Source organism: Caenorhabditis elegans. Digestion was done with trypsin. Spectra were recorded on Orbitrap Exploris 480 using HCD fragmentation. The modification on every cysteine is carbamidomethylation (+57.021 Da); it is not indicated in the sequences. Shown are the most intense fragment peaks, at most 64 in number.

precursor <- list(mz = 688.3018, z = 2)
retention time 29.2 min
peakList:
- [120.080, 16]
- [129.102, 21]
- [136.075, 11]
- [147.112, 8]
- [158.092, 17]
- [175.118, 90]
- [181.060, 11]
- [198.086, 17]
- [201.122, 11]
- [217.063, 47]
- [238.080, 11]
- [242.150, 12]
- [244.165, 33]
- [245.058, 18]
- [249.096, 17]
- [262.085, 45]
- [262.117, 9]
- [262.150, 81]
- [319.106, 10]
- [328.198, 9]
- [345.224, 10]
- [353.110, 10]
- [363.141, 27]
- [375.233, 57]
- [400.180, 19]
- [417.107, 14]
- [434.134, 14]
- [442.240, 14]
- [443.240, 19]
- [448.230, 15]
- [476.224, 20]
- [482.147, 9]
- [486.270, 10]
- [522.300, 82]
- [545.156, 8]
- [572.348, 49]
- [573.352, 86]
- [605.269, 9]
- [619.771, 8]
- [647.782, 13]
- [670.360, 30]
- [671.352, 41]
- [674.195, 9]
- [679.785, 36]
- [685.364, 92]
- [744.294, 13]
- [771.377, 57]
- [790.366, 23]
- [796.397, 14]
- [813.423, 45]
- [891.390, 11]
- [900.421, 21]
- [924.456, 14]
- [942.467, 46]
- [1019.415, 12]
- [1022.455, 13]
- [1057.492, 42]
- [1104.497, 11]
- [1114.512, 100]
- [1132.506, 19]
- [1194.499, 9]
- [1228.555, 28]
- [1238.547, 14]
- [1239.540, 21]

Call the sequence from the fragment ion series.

The 2+ precursor ion, m/z 688.3018, has neutral mass 1374.589 Da.

For the y series, read from the C-terminus and start from water plus a proton (19.018):
y1 175.118: +156.100 = R
y2 262.150: +87.032 = S
y3 375.233: +113.083 = L/I
y4 522.300: +147.067 = F
y5 685.364: +163.064 = Y
y6 813.423: +128.059 = Q
y7 942.467: +129.044 = E
y8 1057.492: +115.025 = D
y9 1114.512: +57.020 = G
y10 1228.555: +114.043 = N
Subtract the last y ion from the whole peptide (MH+): 147.04 = M(+15.99)

b series, read from the N-terminus, beginning at a proton (1.007):
b2 262.085: +261.078 = perhaps C(+57.02) + T, or M(+15.99) + N (order unknown)
b3 319.106: +57.021 = G
b4 434.134: +115.028 = D

Calculated mass 1374.587 Da; matched peptide M(ox)NGDEQYFISR. The mass differences alone cannot distinguish L from I.

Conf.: very high, 99%
Matched peaks: immonium F 120.080, immonium Y 136.075, y1-17 158.092, y1 175.118, b2-64 198.086, internal IS 201.122, b2-17 245.058, b2 262.085, y2 262.150, b3 319.106, y3 375.233, b4-17 417.107, b4 434.134, y4 522.300, p-17^2 679.785, y5 685.364, y6-17 796.397, y6 813.423, y7-18 924.456, y7 942.467, y8 1057.492, y9 1114.512, y10 1228.555